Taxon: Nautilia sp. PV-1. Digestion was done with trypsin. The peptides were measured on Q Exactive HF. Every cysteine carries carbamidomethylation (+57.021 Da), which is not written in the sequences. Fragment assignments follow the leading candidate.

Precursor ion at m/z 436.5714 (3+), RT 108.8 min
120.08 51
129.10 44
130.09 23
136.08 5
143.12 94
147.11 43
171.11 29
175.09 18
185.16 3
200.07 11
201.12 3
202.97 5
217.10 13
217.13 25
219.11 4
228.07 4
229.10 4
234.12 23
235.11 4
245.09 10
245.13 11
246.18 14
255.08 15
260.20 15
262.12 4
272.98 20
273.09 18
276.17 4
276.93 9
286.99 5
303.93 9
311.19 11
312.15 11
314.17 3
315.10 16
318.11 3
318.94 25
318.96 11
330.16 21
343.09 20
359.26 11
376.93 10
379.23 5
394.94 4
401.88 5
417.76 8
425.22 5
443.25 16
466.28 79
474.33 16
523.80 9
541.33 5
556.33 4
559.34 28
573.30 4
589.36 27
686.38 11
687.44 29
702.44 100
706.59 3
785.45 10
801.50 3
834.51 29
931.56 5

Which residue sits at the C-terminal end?
Lysine (K).

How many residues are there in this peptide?
It contains 11 residues.

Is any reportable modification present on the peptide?
No, nothing to report.

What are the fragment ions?
- y(1), 147.11
- y(2), 246.18
- y(3), 359.26
- y(5), 559.34
- y(6), 687.44
- y(7), 834.51
- y(7)++, 417.76
- y(8), 931.56
- y(8)++, 466.28
- y(8)+++, 311.19
- y(9)++, 523.80
- b(2), 262.12
- y(1)-H2O, 129.10
- y(1)-NH3, 130.09
- y(5)-H2O, 541.33
- b(2)-NH3, 245.09
- a(2), 234.12
- int AEI, 314.17
- int PFKAE, 573.30
- int PFKAEI, 686.38
- imm F, 120.08

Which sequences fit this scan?
  NFDPFKAEIVK [very strong]